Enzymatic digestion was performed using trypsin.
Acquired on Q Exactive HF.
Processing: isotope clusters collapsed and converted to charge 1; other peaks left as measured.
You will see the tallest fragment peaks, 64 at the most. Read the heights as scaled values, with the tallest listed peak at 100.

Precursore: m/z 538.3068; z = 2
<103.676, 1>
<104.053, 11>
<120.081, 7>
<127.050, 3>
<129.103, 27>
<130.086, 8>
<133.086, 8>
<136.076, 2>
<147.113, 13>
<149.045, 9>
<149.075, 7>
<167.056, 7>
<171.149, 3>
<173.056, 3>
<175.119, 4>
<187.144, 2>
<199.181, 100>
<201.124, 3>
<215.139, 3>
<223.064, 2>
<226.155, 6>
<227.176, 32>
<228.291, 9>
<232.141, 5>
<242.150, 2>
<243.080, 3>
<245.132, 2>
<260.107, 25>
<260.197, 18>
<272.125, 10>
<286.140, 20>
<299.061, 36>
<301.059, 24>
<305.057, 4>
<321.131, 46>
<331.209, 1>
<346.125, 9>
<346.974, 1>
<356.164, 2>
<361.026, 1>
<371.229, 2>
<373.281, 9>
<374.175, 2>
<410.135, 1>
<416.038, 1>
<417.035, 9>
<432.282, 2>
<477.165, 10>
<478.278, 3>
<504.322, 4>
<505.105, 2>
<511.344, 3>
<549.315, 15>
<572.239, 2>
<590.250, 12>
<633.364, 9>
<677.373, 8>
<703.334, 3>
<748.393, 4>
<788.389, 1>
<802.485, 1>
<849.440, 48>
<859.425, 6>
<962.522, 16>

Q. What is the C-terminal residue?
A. K, lysine.

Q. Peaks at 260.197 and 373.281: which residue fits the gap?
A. The two peaks differ by 113.084; this matches leucine or isoleucine (L/I), residue mass 113.084.

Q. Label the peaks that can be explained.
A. 147.113 is y1, 260.197 is y2, 373.281 is y3, 504.322 is y4, 633.364 is y5, 748.393 is y6, 849.440 is y7, 962.522 is y8, 227.176 is b2, 703.334 is b6, 129.103 is y1-H2O, 130.086 is y1-NH3, 199.181 is a2, 187.144 is int LT-CO, 215.139 is int LT, 245.132 is int ML, 346.125 is int TDE, 356.164 is int EML-H2O, 374.175 is int EML, 477.165 is int TDEM, 104.053 is imm. M

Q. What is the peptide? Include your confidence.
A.
1. ILTDEMLLK 0.99

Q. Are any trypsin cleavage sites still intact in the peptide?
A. Zero.

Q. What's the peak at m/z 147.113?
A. m/z 147.113 is assigned as y1, that is, the last residue (K), charge 1+.

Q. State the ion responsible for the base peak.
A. The identity of the m/z 199.181 peak is a2: the first 2 residues (IL), charge 1+, minus CO.